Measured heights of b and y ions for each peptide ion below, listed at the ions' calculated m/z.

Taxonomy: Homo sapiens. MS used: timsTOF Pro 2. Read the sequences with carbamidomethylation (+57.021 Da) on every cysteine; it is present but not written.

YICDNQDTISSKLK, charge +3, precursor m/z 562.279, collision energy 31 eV
260.197 <21%> (y2+) / 437.185 <51%> (b3+) / 475.324 <49%> (y4+) / 552.212 <37%> (b4+) / 562.356 <39%> (y5+) /
567.312 <29%> (y10++) / 624.825 <40%> (y11++) / 666.255 <31%> (b5+) / 675.440 <49%> (y6+) / 704.840 <100%> (y12++) /
761.383 <4%> (y13++) / 776.488 <53%> (y7+) / 794.314 <35%> (b6+) / 891.515 <12%> (y8+) / 909.341 <17%> (b7+) /
1019.573 <16%> (y9+) / 1133.616 <12%> (y10+) / 1248.643 <15%> (y11+)

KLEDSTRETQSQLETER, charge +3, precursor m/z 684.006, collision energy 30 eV
371.229 <29%> (b3+) / 405.209 <8%> (y3+) / 480.243 <30%> (b8++) / 486.256 <24%> (b4+) / 534.252 <21%> (y4+) /
594.796 <47%> (b10++) / 610.791 <31%> (y10++) / 638.312 <31%> (b11++) / 647.336 <14%> (y5+) / 702.342 <24%> (b12++) /
758.884 <30%> (b13++) / 775.394 <36%> (y6+) / 782.882 <28%> (y13++) / 823.405 <24%> (b14++) / 840.395 <54%> (y14++) /
862.427 <7%> (y7+) / 873.929 <22%> (b15++) / 904.917 <100%> (y15++) / 961.458 <68%> (y16++) / 990.485 <16%> (y8+) /
1060.527 <16%> (b9+) / 1091.533 <4%> (y9+) / 1220.575 <4%> (y10+) / 1403.676 <3%> (b12+)

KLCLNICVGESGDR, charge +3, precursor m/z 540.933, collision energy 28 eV
347.167 <42%> (y3+) / 371.718 <53%> (b6++) / 402.217 <63%> (b3+) / 434.199 <46%> (y4+) / 440.185 <11%> (y8++) /
451.733 <59%> (b7++) / 515.301 <50%> (b4+) / 563.242 <31%> (y5+) / 620.263 <100%> (y6+) / 629.344 <82%> (b5+) /
719.332 <43%> (y7+) / 742.428 <47%> (b6+) / 879.362 <61%> (y8+) / 902.459 <24%> (b7+) / 1001.527 <36%> (b8+) /
1058.549 <19%> (b9+) / 1106.490 <9%> (y10+)

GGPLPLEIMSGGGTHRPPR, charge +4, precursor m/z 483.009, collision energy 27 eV
325.187 <42%> (b4+) / 369.224 <24%> (y3+) / 382.220 <30%> (y6++) / 410.730 <18%> (y7++) / 439.241 <4%> (y8++) /
467.752 <49%> (y9++) / 511.268 <100%> (y10++) / 535.324 <24%> (b6+) / 576.788 <49%> (y11++) / 633.330 <21%> (y12++) /
664.366 <33%> (b7+) / 697.852 <48%> (y13++) / 754.394 <50%> (y14++) / 777.451 <18%> (b8+) / 780.901 <25%> (b16++) /
802.920 <26%> (y15++) / 820.454 <29%> (y7+) / 936.499 <17%> (y18++) / 1152.569 <30%> (y11+)

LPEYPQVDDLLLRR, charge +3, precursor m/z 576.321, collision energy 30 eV
393.253 <38%> (y6++) / 444.304 <33%> (y3+) / 503.250 <31%> (b4+) / 612.857 <100%> (y10++) / 694.388 <36%> (y11++) /
758.910 <64%> (y12++) / 785.499 <33%> (y6+) / 807.436 <44%> (y13++) / 1224.706 <18%> (y10+)

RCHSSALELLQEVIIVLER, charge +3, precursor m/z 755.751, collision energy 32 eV
304.162 <62%> (y2+) / 317.139 <41%> (b2+) / 350.153 <53%> (b6++) / 417.246 <24%> (y3+) / 471.217 <55%> (b8++) /
516.314 <33%> (y4+) / 527.759 <53%> (b9++) / 541.230 <43%> (b4+) / 549.830 <57%> (y9++) / 584.301 <93%> (b10++) /
628.262 <18%> (b5+) / 629.398 <37%> (y5+) / 648.330 <34%> (b11++) / 699.299 <39%> (b6+) / 712.851 <46%> (b12++) /
742.482 <74%> (y6+) / 762.385 <35%> (b13++) / 812.383 <37%> (b7+) / 841.551 <55%> (y7+) / 875.469 <60%> (b15++) /
941.426 <31%> (b8+) / 970.593 <100%> (y8+) / 1054.510 <12%> (b9+) / 1098.652 <27%> (y9+) / 1167.594 <15%> (b10+) /
1211.736 <13%> (y10+) / 1295.652 <25%> (b11+)

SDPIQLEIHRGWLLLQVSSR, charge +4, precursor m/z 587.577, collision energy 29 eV
349.183 <67%> (y3+) / 413.203 <57%> (b4+) / 448.251 <73%> (y4+) / 576.310 <100%> (y5+) / 654.346 <33%> (b6+) /
689.394 <11%> (y6+) / 716.870 <97%> (b12++) / 726.415 <34%> (y12++) / 773.412 <33%> (b13++) / 782.957 <35%> (y13++) /
802.478 <20%> (y7+) / 829.954 <36%> (b14++) / 847.478 <56%> (y14++) / 904.021 <31%> (y15++) / 968.050 <44%> (y16++)